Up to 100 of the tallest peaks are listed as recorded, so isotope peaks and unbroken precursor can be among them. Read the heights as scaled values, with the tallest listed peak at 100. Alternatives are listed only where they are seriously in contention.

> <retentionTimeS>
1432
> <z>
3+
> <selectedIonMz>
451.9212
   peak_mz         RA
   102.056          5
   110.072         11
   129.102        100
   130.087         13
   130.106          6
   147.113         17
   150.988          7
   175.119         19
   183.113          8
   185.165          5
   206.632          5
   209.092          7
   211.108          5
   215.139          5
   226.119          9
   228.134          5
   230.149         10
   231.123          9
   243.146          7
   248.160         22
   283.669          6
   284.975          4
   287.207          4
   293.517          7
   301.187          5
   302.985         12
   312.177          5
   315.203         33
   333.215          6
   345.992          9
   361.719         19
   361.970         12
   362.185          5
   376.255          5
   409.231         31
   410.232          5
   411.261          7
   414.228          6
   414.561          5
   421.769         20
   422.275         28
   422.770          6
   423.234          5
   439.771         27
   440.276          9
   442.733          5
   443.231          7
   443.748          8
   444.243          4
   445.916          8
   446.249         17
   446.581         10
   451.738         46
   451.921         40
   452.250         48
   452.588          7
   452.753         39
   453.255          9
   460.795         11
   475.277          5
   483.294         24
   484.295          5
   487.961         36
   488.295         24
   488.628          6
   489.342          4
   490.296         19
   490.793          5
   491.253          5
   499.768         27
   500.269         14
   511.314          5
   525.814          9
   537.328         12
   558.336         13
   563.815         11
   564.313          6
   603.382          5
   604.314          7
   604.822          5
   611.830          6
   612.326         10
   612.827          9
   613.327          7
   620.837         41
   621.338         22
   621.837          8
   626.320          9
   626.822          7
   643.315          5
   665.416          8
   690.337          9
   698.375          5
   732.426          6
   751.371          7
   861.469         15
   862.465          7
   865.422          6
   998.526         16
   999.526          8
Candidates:
1) LNKHEENLKTK	high
Formula: C58H100N18O19 | Theoretical neutral mass: 1352.7412 Da | Precursor error: +0.4 ppm | Bond coverage: 10 of 10 | Source protein: Large ribosomal subunit protein uL29 (RPL35, P42766) | Position in protein: 95-105
Peak assignments: 147.11 [y_1] | 248.16 [y_2] | 376.26 [y_3] | 489.34 [y_4] | 603.38 [y_5] | 732.43 [y_6] | 861.47 [y_7] | 998.53 [y_8] | 499.77 [y_8(2+)] | 563.82 [y_9(2+)] | 620.84 [y_10(2+)] | 414.23 [y_10(3+)] | 228.13 [b_2] | 751.37 [b_6] | 865.42 [b_7] | 129.10 [y_1-H2O] | 130.09 [y_1-NH3] | 230.15 [y_2-H2O] | 491.25 [y_8-NH3(2+)] | 611.83 [y_10-H2O(2+)] | 612.33 [y_10-NH3(2+)] | 211.11 [b_2-NH3] | 475.28 [b_4-H2O] | 445.92 [prec-H2O(3+)] | 446.25 [prec-NH3(3+)] | 451.92 [prec(3+)] | 102.06 [E immonium] | 110.07 [H immonium] | 130.11 [y_1-H2O isotope] | 414.56 [y_10(3+) isotope] | 446.58 [prec-NH3(3+) isotope] | 500.27 [y_8(2+) isotope] | 564.31 [y_9(2+) isotope] | 612.83 [y_10-NH3(2+) isotope] | 613.33 [y_10-NH3(2+) 2nd isotope] | 621.34 [y_10(2+) isotope] | 621.84 [y_10(2+) 2nd isotope] | 862.47 [y_7 isotope] | 999.53 [y_8 isotope]

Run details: The biological material was derived from Homo sapiens. Sample details: strain: HCC1937; material: cells; extract: HLA class I bound peptides (immunoprecipitation); method: Q Exactive. Which fragmentation method? HCD.